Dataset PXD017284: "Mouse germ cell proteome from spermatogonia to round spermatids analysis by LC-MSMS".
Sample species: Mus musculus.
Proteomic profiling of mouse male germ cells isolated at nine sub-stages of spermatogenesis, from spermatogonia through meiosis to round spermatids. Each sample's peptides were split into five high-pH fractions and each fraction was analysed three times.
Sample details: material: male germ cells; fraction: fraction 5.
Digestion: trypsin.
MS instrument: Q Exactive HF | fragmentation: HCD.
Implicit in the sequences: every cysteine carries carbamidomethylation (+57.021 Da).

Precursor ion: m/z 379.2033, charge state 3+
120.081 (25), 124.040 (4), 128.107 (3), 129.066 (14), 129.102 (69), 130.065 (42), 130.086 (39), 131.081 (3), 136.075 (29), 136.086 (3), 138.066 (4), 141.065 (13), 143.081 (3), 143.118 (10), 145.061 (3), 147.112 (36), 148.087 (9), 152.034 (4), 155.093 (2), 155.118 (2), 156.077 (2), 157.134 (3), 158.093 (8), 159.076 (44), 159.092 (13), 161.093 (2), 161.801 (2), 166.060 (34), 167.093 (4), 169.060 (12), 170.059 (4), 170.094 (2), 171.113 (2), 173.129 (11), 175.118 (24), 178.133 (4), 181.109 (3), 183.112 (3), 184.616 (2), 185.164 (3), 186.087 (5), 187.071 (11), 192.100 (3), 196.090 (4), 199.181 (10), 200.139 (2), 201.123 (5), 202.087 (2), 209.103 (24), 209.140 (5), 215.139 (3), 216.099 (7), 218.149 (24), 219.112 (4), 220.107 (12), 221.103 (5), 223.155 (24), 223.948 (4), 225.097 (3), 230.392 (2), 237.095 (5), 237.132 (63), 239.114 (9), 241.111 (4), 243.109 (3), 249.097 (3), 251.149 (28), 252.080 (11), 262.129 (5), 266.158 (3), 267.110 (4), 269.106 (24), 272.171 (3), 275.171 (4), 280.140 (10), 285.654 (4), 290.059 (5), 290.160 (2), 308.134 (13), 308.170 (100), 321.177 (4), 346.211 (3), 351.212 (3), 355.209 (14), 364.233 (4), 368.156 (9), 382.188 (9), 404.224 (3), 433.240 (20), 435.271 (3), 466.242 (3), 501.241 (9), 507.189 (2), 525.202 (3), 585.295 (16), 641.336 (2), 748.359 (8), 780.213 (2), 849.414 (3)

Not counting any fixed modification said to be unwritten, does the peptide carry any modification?
No, nothing to report.

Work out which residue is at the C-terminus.
Lysine, i.e. K.

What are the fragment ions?
147.112 (y1); 218.149 (y2); 275.171 (y3); 346.211 (y4); 433.240 (y5); 285.654 (y6^2); 641.336 (y7); 269.106 (b2); 382.188 (b3); 129.102 (y1-H2O); 130.086 (y1-NH3); 200.139 (y2-H2O); 201.123 (y2-NH3); 241.111 (a2)

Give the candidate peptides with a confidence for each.
MHLLAHSAGAK, probability 99%

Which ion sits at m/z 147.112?
mz=147.112; ion=y1; description=the last residue (K), charge 1+

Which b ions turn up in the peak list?
b2 and b3.